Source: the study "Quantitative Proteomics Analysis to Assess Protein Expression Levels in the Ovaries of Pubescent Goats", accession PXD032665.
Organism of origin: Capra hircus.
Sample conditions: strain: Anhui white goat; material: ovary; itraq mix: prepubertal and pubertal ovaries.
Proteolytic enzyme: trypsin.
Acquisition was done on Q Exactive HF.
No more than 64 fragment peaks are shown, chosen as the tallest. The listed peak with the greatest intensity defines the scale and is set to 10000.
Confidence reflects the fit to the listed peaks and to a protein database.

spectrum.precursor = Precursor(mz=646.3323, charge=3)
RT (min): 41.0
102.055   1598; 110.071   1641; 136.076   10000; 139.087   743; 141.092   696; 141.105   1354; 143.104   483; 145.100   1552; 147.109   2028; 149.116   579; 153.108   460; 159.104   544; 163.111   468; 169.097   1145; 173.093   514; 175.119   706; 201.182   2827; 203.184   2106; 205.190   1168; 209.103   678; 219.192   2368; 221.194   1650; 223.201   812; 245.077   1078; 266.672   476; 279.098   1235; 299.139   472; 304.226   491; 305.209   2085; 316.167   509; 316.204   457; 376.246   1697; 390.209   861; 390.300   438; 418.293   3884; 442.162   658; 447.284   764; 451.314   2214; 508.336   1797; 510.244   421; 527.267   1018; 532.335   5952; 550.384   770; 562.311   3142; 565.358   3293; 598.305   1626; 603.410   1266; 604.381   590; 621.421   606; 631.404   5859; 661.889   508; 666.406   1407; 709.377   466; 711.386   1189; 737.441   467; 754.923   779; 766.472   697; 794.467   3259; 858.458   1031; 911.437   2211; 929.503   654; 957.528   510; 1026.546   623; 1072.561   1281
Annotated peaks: imm H 110.071 | y1 175.119 | b1 376.246 | y3 390.209 | b2 447.284 | y4-17 510.244 | y4 527.267 | b3 562.311 | y5 598.305 | b4 709.377 | y6 711.386 | y7 858.458 | b6 911.437 | y8 929.503 | y9 1026.546
Possible peptides:
#1 (itraq8)-AADFSDPAFLAHTNR (confidence 0.99)
Molecular formula: C79[13C]7H129N24[15N]O26
Theoretical neutral mass: 1935.9746 Da
Error: +0.3 ppm
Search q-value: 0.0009